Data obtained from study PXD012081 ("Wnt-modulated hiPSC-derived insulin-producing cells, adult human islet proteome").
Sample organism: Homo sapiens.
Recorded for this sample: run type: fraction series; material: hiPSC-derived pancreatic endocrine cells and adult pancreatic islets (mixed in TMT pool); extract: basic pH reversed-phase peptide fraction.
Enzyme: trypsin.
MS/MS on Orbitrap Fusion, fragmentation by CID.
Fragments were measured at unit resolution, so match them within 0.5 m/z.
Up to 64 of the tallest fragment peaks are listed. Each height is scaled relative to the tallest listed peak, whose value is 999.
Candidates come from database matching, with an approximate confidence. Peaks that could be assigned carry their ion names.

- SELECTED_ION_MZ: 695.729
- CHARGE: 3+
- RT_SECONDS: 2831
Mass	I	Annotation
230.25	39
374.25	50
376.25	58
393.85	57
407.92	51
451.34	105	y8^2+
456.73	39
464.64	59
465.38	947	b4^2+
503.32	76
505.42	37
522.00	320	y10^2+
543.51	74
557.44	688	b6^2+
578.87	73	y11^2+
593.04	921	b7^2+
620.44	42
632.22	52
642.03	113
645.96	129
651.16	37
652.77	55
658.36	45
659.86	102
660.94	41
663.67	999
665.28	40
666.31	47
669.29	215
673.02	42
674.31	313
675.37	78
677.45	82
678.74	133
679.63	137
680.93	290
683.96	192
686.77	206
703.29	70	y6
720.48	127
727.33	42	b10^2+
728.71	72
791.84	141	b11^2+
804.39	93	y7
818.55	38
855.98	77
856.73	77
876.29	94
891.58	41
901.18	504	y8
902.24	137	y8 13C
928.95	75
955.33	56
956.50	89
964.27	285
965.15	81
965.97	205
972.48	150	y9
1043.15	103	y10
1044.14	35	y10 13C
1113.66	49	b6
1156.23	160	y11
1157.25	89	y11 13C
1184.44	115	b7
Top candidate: (tmt)-K(tmt)NLDLAAPTAEEAQR
P(correct): 99%
Runners-up: none found
Formula: C84[13C]8H155N23[15N]2O29; Calculated mass: 2084.1632 Da; Bonds covered: 8 of 14; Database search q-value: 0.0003; Organism: Homo sapiens